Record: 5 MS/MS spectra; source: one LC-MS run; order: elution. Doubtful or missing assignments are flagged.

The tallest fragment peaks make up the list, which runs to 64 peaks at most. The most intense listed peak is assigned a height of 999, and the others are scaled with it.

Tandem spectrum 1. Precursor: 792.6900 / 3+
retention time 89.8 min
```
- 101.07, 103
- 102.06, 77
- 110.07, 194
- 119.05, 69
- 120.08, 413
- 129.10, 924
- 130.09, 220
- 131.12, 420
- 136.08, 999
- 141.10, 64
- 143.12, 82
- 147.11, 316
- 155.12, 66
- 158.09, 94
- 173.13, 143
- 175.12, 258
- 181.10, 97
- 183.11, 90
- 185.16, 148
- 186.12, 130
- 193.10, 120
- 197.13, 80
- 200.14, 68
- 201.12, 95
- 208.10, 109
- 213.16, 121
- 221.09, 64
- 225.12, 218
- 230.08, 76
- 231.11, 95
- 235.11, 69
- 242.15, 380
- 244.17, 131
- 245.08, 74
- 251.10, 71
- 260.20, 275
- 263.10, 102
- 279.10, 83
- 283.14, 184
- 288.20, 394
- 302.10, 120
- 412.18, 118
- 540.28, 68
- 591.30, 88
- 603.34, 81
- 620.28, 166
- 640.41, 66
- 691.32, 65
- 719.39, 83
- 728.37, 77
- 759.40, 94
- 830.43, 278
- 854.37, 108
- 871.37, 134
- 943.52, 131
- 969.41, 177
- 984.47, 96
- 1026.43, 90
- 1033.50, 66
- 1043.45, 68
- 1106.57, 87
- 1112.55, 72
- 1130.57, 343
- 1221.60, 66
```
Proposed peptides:
1. IQFDEGYDN(deam)YPGQEKTDDLK	moderate, 80%
2. IQFDEGYDNYPGQEKTDDLK via the M+1 peak	very low, 5%
Ion assignments (top candidate):
```
- 101.07, 103 (imm(Q))
- 102.06, 77 (imm(E))
- 110.07, 194 (unknown)
- 119.05, 69 (unknown)
- 120.08, 413 (imm(F))
- 129.10, 924 (y1-18)
- 130.09, 220 (y1-17)
- 131.12, 420 (unknown)
- 136.08, 999 (imm(Y))
- 141.10, 64 (unknown)
- 143.12, 82 (unknown)
- 147.11, 316 (y1)
- 155.12, 66 (unknown)
- 158.09, 94 (unknown)
- 173.13, 143 (unknown)
- 175.12, 258 (unknown)
- 181.10, 97 (unknown)
- 183.11, 90 (unknown)
- 185.16, 148 (unknown)
- 186.12, 130 (unknown)
- 193.10, 120 (unknown)
- 197.13, 80 (unknown)
- 200.14, 68 (unknown)
- 201.12, 95 (unknown)
- 208.10, 109 (unknown)
- 213.16, 121 (unknown)
- 221.09, 64 (unknown)
- 225.12, 218 (b2-17)
- 230.08, 76 (unknown)
- 231.11, 95 (unknown)
- 235.11, 69 (unknown)
- 242.15, 380 (b2)
- 244.17, 131 (unknown)
- 245.08, 74 (unknown)
- 251.10, 71 (unknown)
- 260.20, 275 (y2)
- 263.10, 102 (unknown)
- 279.10, 83 (unknown)
- 283.14, 184 (PGQ internal)
- 288.20, 394 (unknown)
- 302.10, 120 (DEG internal)
- 412.18, 118 (PGQE internal)
- 540.28, 68 (PGQEK internal)
- 591.30, 88 (y5)
- 603.34, 81 (unknown)
- 620.28, 166 (unknown)
- 640.41, 66 (unknown)
- 691.32, 65 (unknown)
- 719.39, 83 (y6)
- 728.37, 77 (unknown)
- 759.40, 94 (unknown)
- 830.43, 278 (y7-18)
- 854.37, 108 (unknown)
- 871.37, 134 (unknown)
- 943.52, 131 (unknown)
- 969.41, 177 (unknown)
- 984.47, 96 (unknown)
- 1026.43, 90 (unknown)
- 1033.50, 66 (unknown)
- 1043.45, 68 (unknown)
- 1106.57, 87 (unknown)
- 1112.55, 72 (y10-18)
- 1130.57, 343 (y10)
- 1221.60, 66 (unknown)
```

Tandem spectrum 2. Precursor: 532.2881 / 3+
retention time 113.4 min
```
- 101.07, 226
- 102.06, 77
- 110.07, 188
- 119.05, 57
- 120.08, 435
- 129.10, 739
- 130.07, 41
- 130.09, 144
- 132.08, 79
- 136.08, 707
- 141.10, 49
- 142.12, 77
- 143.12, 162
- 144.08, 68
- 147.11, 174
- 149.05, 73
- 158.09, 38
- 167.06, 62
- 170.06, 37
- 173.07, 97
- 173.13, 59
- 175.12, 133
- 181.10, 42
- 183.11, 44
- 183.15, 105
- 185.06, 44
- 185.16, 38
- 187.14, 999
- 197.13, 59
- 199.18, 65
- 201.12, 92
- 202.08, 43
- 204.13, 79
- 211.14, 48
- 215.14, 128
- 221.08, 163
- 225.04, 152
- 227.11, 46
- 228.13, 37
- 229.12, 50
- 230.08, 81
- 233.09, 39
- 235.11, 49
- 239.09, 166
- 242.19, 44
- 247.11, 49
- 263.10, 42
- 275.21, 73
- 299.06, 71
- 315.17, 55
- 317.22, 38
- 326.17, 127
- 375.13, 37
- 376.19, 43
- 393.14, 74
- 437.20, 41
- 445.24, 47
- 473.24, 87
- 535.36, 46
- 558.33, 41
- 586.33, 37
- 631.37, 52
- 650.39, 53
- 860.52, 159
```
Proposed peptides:
1. TLYNN(deam)QPIDFLKK	low, 40%
2. TLYN(deam)NQPIDFLKK	low, 40%
3. TLYNNQ(deam)PIDFLKK	very low, 15%
The doubt is over which residue is modified.
Ion assignments (top candidate):
```
- 101.07, 226 (imm(Q))
- 102.06, 77 (unknown)
- 110.07, 188 (unknown)
- 119.05, 57 (unknown)
- 120.08, 435 (imm(F))
- 129.10, 739 (y1-18)
- 130.07, 41 (unknown)
- 130.09, 144 (y1-17)
- 132.08, 79 (unknown)
- 136.08, 707 (imm(Y))
- 141.10, 49 (unknown)
- 142.12, 77 (unknown)
- 143.12, 162 (unknown)
- 144.08, 68 (unknown)
- 147.11, 174 (y1)
- 149.05, 73 (unknown)
- 158.09, 38 (unknown)
- 167.06, 62 (unknown)
- 170.06, 37 (unknown)
- 173.07, 97 (unknown)
- 173.13, 59 (unknown)
- 175.12, 133 (unknown)
- 181.10, 42 (unknown)
- 183.11, 44 (unknown)
- 183.15, 105 (unknown)
- 185.06, 44 (unknown)
- 185.16, 38 (unknown)
- 187.14, 999 (a2)
- 197.13, 59 (b2-18)
- 199.18, 65 (unknown)
- 201.12, 92 (unknown)
- 202.08, 43 (unknown)
- 204.13, 79 (unknown)
- 211.14, 48 (unknown)
- 215.14, 128 (b2)
- 221.08, 163 (unknown)
- 225.04, 152 (unknown)
- 227.11, 46 (unknown)
- 228.13, 37 (unknown)
- 229.12, 50 (unknown)
- 230.08, 81 (unknown)
- 233.09, 39 (unknown)
- 235.11, 49 (unknown)
- 239.09, 166 (unknown)
- 242.19, 44 (unknown)
- 247.11, 49 (unknown)
- 263.10, 42 (unknown)
- 275.21, 73 (y2)
- 299.06, 71 (unknown)
- 315.17, 55 (unknown)
- 317.22, 38 (unknown)
- 326.17, 127 (PID internal)
- 375.13, 37 (unknown)
- 376.19, 43 (IDF internal)
- 393.14, 74 (YNN(deam) internal)
- 437.20, 41 (unknown)
- 445.24, 47 (unknown)
- 473.24, 87 (PIDF internal)
- 535.36, 46 (y4)
- 558.33, 41 (unknown)
- 586.33, 37 (PIDFL internal)
- 631.37, 52 (unknown)
- 650.39, 53 (y5)
- 860.52, 159 (y7)
```

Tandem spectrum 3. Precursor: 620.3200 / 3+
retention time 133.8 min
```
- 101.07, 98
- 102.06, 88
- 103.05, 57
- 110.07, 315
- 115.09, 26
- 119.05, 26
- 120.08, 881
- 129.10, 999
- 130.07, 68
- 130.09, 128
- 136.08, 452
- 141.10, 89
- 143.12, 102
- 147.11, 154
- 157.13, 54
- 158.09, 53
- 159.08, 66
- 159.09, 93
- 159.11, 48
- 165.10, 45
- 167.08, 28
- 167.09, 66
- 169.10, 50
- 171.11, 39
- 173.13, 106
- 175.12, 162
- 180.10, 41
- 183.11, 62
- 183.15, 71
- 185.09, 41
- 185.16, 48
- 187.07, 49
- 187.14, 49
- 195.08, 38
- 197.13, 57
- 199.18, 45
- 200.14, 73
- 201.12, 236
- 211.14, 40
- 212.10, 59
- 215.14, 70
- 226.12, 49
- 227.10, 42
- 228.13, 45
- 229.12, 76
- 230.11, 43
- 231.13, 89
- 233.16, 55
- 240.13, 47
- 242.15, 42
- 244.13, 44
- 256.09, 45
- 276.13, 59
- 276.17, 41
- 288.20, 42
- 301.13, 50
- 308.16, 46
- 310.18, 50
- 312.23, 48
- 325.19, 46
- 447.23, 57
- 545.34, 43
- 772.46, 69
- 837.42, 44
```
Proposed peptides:
1. FKDIFQ(deam)EIFDKHYK	low, 50%
2. FKDIFQEIFDKHYK via the M+1 peak	low, 40%
A deamidated peptide is hard to tell from a heavier isotope of the unmodified one.
Ion assignments (top candidate):
```
- 101.07, 98 (unknown)
- 102.06, 88 (imm(E))
- 103.05, 57 (unknown)
- 110.07, 315 (imm(H))
- 115.09, 26 (unknown)
- 119.05, 26 (unknown)
- 120.08, 881 (imm(F))
- 129.10, 999 (y1-18)
- 130.07, 68 (unknown)
- 130.09, 128 (y1-17)
- 136.08, 452 (imm(Y))
- 141.10, 89 (unknown)
- 143.12, 102 (unknown)
- 147.11, 154 (y1)
- 157.13, 54 (unknown)
- 158.09, 53 (unknown)
- 159.08, 66 (unknown)
- 159.09, 93 (unknown)
- 159.11, 48 (unknown)
- 165.10, 45 (unknown)
- 167.08, 28 (unknown)
- 167.09, 66 (unknown)
- 169.10, 50 (unknown)
- 171.11, 39 (unknown)
- 173.13, 106 (unknown)
- 175.12, 162 (unknown)
- 180.10, 41 (unknown)
- 183.11, 62 (unknown)
- 183.15, 71 (unknown)
- 185.09, 41 (unknown)
- 185.16, 48 (unknown)
- 187.07, 49 (unknown)
- 187.14, 49 (unknown)
- 195.08, 38 (unknown)
- 197.13, 57 (unknown)
- 199.18, 45 (unknown)
- 200.14, 73 (unknown)
- 201.12, 236 (unknown)
- 211.14, 40 (unknown)
- 212.10, 59 (unknown)
- 215.14, 70 (unknown)
- 226.12, 49 (unknown)
- 227.10, 42 (unknown)
- 228.13, 45 (unknown)
- 229.12, 76 (unknown)
- 230.11, 43 (unknown)
- 231.13, 89 (unknown)
- 233.16, 55 (unknown)
- 240.13, 47 (unknown)
- 242.15, 42 (unknown)
- 244.13, 44 (b4-17^2)
- 256.09, 45 (unknown)
- 276.13, 59 (unknown)
- 276.17, 41 (b2)
- 288.20, 42 (unknown)
- 301.13, 50 (unknown)
- 308.16, 46 (unknown)
- 310.18, 50 (y2)
- 312.23, 48 (unknown)
- 325.19, 46 (unknown)
- 447.23, 57 (y3)
- 545.34, 43 (unknown)
- 772.46, 69 (unknown)
- 837.42, 44 (y6)
```

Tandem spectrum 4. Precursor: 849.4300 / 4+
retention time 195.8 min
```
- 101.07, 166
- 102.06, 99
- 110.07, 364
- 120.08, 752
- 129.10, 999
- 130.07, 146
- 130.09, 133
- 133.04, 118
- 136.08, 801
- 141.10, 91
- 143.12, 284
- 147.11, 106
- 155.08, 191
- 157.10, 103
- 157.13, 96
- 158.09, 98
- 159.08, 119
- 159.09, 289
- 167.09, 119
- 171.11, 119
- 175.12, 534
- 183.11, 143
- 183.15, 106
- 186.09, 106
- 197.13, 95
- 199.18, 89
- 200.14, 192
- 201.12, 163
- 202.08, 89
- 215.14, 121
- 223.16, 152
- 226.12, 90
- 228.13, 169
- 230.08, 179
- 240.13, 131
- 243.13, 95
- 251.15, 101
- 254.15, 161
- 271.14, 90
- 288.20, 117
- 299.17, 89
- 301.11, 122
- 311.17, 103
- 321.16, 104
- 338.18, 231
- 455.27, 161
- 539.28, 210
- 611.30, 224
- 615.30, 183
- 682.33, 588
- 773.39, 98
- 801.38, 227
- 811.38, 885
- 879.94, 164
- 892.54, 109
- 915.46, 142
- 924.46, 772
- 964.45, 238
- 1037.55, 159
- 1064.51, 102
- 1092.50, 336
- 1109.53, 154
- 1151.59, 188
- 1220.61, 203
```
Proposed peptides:
1. RGQIC(cam)WYQKPGVGLDAINDANLLEAC(cam)IYR via the M+1 peak	high, 90%
Ion assignments:
```
- 101.07, 166 (imm(Q))
- 102.06, 99 (imm(E))
- 110.07, 364 (unknown)
- 120.08, 752 (unknown)
- 129.10, 999 (GV-28 internal)
- 130.07, 146 (unknown)
- 130.09, 133 (unknown)
- 133.04, 118 (imm(C(cam)))
- 136.08, 801 (imm(Y))
- 141.10, 91 (unknown)
- 143.12, 284 (GL-28 internal)
- 147.11, 106 (unknown)
- 155.08, 191 (PG internal)
- 157.10, 103 (GV internal)
- 157.13, 96 (unknown)
- 158.09, 98 (y1-17)
- 159.08, 119 (unknown)
- 159.09, 289 (imm(W))
- 167.09, 119 (unknown)
- 171.11, 119 (GL internal)
- 175.12, 534 (y1)
- 183.11, 143 (unknown)
- 183.15, 106 (unknown)
- 186.09, 106 (GQ internal)
- 197.13, 95 (unknown)
- 199.18, 89 (unknown)
- 200.14, 192 (IN-28 internal)
- 201.12, 163 (unknown)
- 202.08, 89 (ND-28 internal)
- 215.14, 121 (LE-28 internal)
- 223.16, 152 (unknown)
- 226.12, 90 (unknown)
- 228.13, 169 (IN internal)
- 230.08, 179 (ND internal)
- 240.13, 131 (unknown)
- 243.13, 95 (LE internal)
- 251.15, 101 (unknown)
- 254.15, 161 (PGV internal)
- 271.14, 90 (unknown)
- 288.20, 117 (unknown)
- 299.17, 89 (GQI internal)
- 301.11, 122 (NDA internal)
- 311.17, 103 (PGVG internal)
- 321.16, 104 (y2-17)
- 338.18, 231 (y2)
- 455.27, 161 (b4)
- 539.28, 210 (PGVGLD internal)
- 611.30, 224 (y4)
- 615.30, 183 (b5)
- 682.33, 588 (y5)
- 773.39, 98 (a6)
- 801.38, 227 (b6)
- 811.38, 885 (y6)
- 879.94, 164 (b15^2)
- 892.54, 109 (unknown)
- 915.46, 142 (b16^2)
- 924.46, 772 (y7)
- 964.45, 238 (b7)
- 1037.55, 159 (y8)
- 1064.51, 102 (a8)
- 1092.50, 336 (b8)
- 1109.53, 154 (unknown)
- 1151.59, 188 (y9)
- 1220.61, 203 (b9)
```

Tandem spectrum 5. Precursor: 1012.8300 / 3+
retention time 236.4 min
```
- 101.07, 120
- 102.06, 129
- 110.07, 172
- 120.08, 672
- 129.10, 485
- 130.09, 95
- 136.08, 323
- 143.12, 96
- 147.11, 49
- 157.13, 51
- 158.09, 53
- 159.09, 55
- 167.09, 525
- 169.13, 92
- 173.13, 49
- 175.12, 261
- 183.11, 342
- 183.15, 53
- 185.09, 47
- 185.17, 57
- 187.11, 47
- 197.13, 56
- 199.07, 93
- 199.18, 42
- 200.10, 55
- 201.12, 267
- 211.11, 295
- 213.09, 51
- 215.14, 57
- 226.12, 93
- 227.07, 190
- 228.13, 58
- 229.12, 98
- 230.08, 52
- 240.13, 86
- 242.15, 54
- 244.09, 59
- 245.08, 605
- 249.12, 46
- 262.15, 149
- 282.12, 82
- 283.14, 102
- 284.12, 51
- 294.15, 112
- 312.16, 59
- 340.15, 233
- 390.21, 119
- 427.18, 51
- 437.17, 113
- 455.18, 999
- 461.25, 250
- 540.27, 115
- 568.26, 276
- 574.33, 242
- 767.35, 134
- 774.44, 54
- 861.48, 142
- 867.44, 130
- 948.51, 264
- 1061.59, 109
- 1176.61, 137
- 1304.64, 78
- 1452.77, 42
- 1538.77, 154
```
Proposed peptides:
1. (ac)-QVEDLQATFSSIHSFQDLSSSILAQSR	high, 90%
Ion assignments:
```
- 101.07, 120 (imm(Q))
- 102.06, 129 (imm(E))
- 110.07, 172 (imm(H))
- 120.08, 672 (imm(F))
- 129.10, 485 (unknown)
- 130.09, 95 (unknown)
- 136.08, 323 (unknown)
- 143.12, 96 (unknown)
- 147.11, 49 (unknown)
- 157.13, 51 (unknown)
- 158.09, 53 (y1-17)
- 159.09, 55 (unknown)
- 167.09, 525 (unknown)
- 169.13, 92 (unknown)
- 173.13, 49 (unknown)
- 175.12, 261 (y1)
- 183.11, 342 (unknown)
- 183.15, 53 (unknown)
- 185.09, 47 (unknown)
- 185.17, 57 (unknown)
- 187.11, 47 (unknown)
- 197.13, 56 (unknown)
- 199.07, 93 (unknown)
- 199.18, 42 (unknown)
- 200.10, 55 (unknown)
- 201.12, 267 (unknown)
- 211.11, 295 (unknown)
- 213.09, 51 (unknown)
- 215.14, 57 (unknown)
- 226.12, 93 (unknown)
- 227.07, 190 (unknown)
- 228.13, 58 (unknown)
- 229.12, 98 (unknown)
- 230.08, 52 (unknown)
- 240.13, 86 (unknown)
- 242.15, 54 (a2)
- 244.09, 59 (unknown)
- 245.08, 605 (unknown)
- 249.12, 46 (unknown)
- 262.15, 149 (y2)
- 282.12, 82 (unknown)
- 283.14, 102 (unknown)
- 284.12, 51 (unknown)
- 294.15, 112 (unknown)
- 312.16, 59 (unknown)
- 340.15, 233 (unknown)
- 390.21, 119 (y3)
- 427.18, 51 (unknown)
- 437.17, 113 (unknown)
- 455.18, 999 (unknown)
- 461.25, 250 (y4)
- 540.27, 115 (unknown)
- 568.26, 276 (unknown)
- 574.33, 242 (y5)
- 767.35, 134 (unknown)
- 774.44, 54 (y7)
- 861.48, 142 (y8)
- 867.44, 130 (unknown)
- 948.51, 264 (y9)
- 1061.59, 109 (y10)
- 1176.61, 137 (y11)
- 1304.64, 78 (unknown)
- 1452.77, 42 (unknown)
- 1538.77, 154 (y14)
```

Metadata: This sample is of Homo sapiens origin. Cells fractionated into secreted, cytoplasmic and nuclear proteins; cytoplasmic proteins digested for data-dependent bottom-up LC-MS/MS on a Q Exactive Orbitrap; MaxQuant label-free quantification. Sample conditions: strain: HUVEC (primary human umbilical vein endothelial cells); material: endothelial cells; extract: cytoplasmic protein fraction; treatment: untreated control; method: Q Exactive, data-dependent acquisition, label-free. The peptides result from digestion with trypsin. Ion dissociation was performed by HCD.